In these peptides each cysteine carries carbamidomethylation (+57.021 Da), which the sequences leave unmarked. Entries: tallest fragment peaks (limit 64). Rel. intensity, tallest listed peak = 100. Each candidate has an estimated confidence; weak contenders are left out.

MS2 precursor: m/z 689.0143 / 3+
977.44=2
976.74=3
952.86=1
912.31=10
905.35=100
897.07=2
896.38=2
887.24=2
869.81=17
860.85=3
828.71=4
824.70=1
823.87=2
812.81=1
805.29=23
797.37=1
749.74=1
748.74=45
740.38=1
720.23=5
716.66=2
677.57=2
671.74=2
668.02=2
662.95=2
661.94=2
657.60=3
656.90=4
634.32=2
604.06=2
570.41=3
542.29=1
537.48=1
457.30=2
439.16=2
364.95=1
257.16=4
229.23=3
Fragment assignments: b2 = 257.16 | b5 = 570.41 | y12(2+) = 720.23 | y13(2+) = 748.74 | y14(2+) = 805.29 | y15(2+) = 869.81 | y16(2+) = 905.35 | y17(2+) = 976.74
Suggested sequence: LE(+14.02)AELGNM(+15.99)QGLVEDFKNK
Est. probability: 40%
Precursor neutral mass: 2064.021 Da

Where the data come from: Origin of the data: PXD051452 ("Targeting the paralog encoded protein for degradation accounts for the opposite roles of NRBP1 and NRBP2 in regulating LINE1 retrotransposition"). Organism: Homo sapiens. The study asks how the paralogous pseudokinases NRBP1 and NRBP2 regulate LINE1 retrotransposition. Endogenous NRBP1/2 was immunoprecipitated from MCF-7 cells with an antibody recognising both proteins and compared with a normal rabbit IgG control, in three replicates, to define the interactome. The proteins had been digested by trypsin. Fragment tolerance: 0.5 m/z.